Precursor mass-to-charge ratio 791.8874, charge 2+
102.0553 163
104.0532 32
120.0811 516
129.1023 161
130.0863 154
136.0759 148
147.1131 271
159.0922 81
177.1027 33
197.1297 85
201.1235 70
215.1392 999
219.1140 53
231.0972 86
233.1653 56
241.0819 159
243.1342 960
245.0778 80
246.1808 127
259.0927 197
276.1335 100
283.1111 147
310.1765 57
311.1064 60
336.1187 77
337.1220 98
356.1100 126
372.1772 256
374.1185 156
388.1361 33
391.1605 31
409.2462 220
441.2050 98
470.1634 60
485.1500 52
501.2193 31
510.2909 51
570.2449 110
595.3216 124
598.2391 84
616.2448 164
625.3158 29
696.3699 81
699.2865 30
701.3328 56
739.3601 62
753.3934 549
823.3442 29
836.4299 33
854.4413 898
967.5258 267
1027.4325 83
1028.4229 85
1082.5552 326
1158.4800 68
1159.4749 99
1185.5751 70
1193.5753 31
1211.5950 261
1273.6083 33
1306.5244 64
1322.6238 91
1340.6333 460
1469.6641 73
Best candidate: LEEEDITGTWYVK
How sure: 99%
PTMs: none | Error: +2.5 ppm | Bond coverage: 12 of 12
Peak annotations: 102.0553 [imm E]; 129.1023 [y_1-H2O]; 130.0863 [y_1-NH3]; 136.0759 [imm Y]; 147.1131 [y_1]; 159.0922 [imm W]; 215.1392 [a_2]; 231.0972 [internal EE-CO]; 241.0819 [internal EE-H2O]; 243.1342 [b_2]; 245.0778 [internal ED]; 246.1808 [y_2]; 259.0927 [internal EE]; 356.1100 [internal EED-H2O]; 372.1772 [b_3]; 374.1185 [internal EED]; 388.1361 [internal EEE]; 409.2462 [y_3]; 501.2193 [b_4]; 595.3216 [y_4]; 598.2391 [b_5-H2O]; 616.2448 [b_5]; 696.3699 [y_5]; 753.3934 [y_6]; 836.4299 [y_7-H2O]; 854.4413 [y_7]; 967.5258 [y_8]; 1082.5552 [y_9]; 1193.5753 [y_10-H2O]; 1211.5950 [y_10]; 1322.6238 [y_11-H2O]; 1340.6333 [y_11]; 1469.6641 [y_12]

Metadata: The sample derives from Homo sapiens. Recorded for this sample: material: cell line. How were the ions fragmented? By HCD.